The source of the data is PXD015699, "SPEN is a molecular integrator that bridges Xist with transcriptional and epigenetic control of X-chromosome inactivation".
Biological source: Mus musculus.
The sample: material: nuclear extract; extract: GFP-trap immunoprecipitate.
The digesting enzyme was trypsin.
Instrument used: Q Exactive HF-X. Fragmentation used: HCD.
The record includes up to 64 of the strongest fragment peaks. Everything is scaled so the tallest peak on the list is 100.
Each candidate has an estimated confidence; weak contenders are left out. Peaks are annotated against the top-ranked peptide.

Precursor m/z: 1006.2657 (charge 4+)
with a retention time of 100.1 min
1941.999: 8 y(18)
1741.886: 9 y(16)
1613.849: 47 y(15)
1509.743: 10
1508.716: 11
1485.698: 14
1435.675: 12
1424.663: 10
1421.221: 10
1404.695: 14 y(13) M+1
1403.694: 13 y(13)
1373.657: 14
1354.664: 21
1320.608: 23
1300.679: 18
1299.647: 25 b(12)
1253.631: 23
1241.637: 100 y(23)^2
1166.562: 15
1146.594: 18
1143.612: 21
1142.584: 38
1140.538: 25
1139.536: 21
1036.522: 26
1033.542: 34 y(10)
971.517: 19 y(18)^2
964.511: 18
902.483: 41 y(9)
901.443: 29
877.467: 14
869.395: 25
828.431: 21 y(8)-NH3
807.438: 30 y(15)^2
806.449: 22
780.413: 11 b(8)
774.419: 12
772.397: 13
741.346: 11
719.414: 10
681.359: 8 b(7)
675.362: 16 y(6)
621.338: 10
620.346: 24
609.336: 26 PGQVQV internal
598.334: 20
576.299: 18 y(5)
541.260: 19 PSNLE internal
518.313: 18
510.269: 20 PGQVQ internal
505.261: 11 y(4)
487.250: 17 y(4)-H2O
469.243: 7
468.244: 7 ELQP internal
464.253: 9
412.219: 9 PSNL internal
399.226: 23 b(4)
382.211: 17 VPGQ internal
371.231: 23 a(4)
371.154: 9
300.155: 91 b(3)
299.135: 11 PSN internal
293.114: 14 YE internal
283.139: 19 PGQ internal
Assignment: AIDVPGQVQVYELQPSNLEAEQPLQEIMGAVVADKDK
ID confidence: strong
Modifications: none
Calculated monoisotopic mass: 4021.0354 Da
Cleavages seen: 15 of 36
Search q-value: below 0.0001
Protein match: BAG family molecular chaperone regulator 3 (Bag3, Q9JLV1)
Protein positions: 503-539
Organism: Mus musculus
Observed mass: 4021.034 Da